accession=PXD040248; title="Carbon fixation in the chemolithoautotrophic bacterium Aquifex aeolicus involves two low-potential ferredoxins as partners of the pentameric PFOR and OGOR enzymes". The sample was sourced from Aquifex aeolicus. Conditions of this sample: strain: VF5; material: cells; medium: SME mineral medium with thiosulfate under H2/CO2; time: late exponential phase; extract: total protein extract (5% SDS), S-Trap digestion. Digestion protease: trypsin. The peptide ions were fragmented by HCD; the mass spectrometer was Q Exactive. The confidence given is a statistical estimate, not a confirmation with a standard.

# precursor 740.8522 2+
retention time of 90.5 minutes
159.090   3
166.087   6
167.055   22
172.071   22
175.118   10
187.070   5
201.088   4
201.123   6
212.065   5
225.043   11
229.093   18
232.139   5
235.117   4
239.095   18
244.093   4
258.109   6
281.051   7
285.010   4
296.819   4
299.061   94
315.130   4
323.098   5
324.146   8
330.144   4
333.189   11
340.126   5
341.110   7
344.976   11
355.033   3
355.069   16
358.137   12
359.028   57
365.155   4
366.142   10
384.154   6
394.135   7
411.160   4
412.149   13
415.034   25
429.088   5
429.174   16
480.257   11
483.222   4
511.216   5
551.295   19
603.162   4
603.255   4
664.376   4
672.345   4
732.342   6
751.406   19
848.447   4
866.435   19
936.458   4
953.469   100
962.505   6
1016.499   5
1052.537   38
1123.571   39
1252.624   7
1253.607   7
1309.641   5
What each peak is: y1 = 175.118; y2 = 232.139; y3 = 333.189; y4 = 480.257; y5 = 551.295; y6 = 664.376; y7 = 751.406; y8 = 866.435; y9 = 953.469; y10 = 1052.537; y11 = 1123.571; y12 = 1252.624; y13 = 1309.641; b2 = 172.071; b3 = 229.093; b4 = 358.137; b5 = 429.174; b3-NH3 = 212.065; b4-H2O = 340.126; b4-NH3 = 341.110; b5-H2O = 411.160; b5-NH3 = 412.149; b6-NH3 = 511.216; precursor-NH3^2 = 732.342; int. GE = 187.070; int. EA = 201.088; int. SL = 201.123; int. GGE = 244.093; int. GEA = 258.109; int. GGEA = 315.130
Best match: NGGEAVSDSLAFTGR
Conf.: 99%
Modifications: none
Monoisotopic mass: 1479.6954 Da
Precursor mass error: -3.7 ppm
Matched intensity: 53%
Bonds covered: 13 of 14
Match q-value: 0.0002
Protein: Uncharacterized protein aq_1259 (aq_1259, O67300)
Residues: 248-262
Taxon: Aquifex aeolicus
Specificity: one end was not made by the enzyme